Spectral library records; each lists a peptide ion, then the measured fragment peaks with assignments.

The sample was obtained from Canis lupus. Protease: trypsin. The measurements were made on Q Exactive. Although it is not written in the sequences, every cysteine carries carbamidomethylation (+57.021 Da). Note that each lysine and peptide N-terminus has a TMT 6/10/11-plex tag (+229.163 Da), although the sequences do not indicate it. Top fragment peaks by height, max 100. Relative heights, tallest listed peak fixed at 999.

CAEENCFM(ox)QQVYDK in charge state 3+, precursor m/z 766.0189
100.11 (41)
101.07 (268) Q immonium
102.05 (136) E immonium
104.05 (327) M immonium
110.07 (246)
120.08 (999) F immonium
132.01 (45)
132.08 (36)
133.04 (107) C(cam) immonium
136.08 (341) Y immonium
146.09 (75)
149.07 (42)
159.09 (72)
169.13 (89)
173.15 (65)
175.12 (138)
175.16 (47)
184.07 (43)
186.15 (34)
188.16 (50)
197.13 (39)
199.07 (34)
200.14 (49) int. QV-CO
226.08 (38) int. EN-H2O
228.13 (38) int. QV
230.17 (810) intact tag
239.11 (80)
240.10 (124)
244.09 (78) int. EN
248.18 (194)
251.12 (62)
257.12 (113) int. QQ
260.11 (104)
288.20 (62)
301.21 (37)
313.24 (37)
326.17 (38)
330.27 (42)
343.26 (45)
347.20 (41)
376.28 (803) y(1)
388.17 (55)
390.20 (80) b(1)
417.19 (61)
425.70 (63)
451.70 (135)
459.69 (42)
461.24 (97) b(2)
473.33 (180)
490.25 (107)
491.31 (305) y(2)
497.20 (75)
505.20 (127)
505.32 (99)
529.32 (47)
590.28 (175) b(3)
607.35 (39)
634.36 (46)
636.35 (49) y(3)-H2O
653.36 (35)
654.37 (828) y(3)
691.33 (36)
700.39 (91)
719.32 (172) b(4)
735.41 (113)
737.40 (37)
753.44 (313) y(4)
797.42 (42)
806.42 (42)
815.42 (100)
833.36 (125) b(5)
850.38 (54)
864.46 (76) y(5)-NH3
875.44 (62)
881.49 (124) y(5)
902.38 (187)
962.45 (66)
965.40 (48)
977.52 (74)
978.51 (78)
981.40 (54)
992.55 (57)
993.38 (119)
994.37 (77)
1009.38 (172)
1009.56 (42) y(6)
1022.50 (103)
1071.53 (48)
1072.54 (54)
1108.54 (36)
1109.55 (38)
1128.47 (37)
1140.44 (93)
1156.46 (130)
1158.59 (113)
1159.58 (83)
1271.50 (51)
1272.49 (35)
1287.50 (53) b(8)
1415.55 (38) b(9)
Chance of being right: 99%